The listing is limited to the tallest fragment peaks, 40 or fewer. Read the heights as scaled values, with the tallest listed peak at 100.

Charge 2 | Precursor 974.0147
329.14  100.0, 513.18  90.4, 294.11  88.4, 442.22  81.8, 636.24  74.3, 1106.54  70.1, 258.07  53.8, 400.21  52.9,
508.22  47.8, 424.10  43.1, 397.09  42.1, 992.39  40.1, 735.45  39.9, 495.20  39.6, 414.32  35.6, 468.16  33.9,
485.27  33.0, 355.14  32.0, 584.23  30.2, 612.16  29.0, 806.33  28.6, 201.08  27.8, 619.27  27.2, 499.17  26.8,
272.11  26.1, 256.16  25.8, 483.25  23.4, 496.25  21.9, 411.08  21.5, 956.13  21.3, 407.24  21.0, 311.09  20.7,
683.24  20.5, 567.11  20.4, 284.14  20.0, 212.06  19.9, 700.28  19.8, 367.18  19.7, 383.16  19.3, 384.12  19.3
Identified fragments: 329.14 -> b4; 513.18 -> b6; 294.11 -> y2; 442.22 -> b5; 636.24 -> y5; 1106.54 -> y10; 258.07 -> b3; 508.22 -> y4; 424.10 -> b5-H2O; 992.39 -> y9; 735.45 -> y6; 495.20 -> b6-H2O; 584.23 -> a7; 612.16 -> b7; 806.33 -> y7; 619.27 -> y5-NH3; 407.24 -> y3; 311.09 -> b4-H2O
Call: GAEALAVTQNGEAVQTIFK, probability 99%
Mods: none
Bonds covered: 13 of 18
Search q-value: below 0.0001
Protein match: Uncharacterized aromatic compound monooxygenase YhjG (yhjG, O07561)
Protein positions: 122-140
Species: Bacillus subtilis
Precursor neutral mass: 1946.015 Da

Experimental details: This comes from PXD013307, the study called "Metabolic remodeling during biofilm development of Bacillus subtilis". The sample comes from Bacillus subtilis subsp. subtilis NCIB 3610 = ATCC 6051 = DSM 10. Conditions of this sample: strain: NCIB 3610; material: pellicle biofilm cells; time: 28 h. Digest: trypsin. Fragmentation mode: HCD. Fragment masses are of low resolution, good to about 0.5 m/z.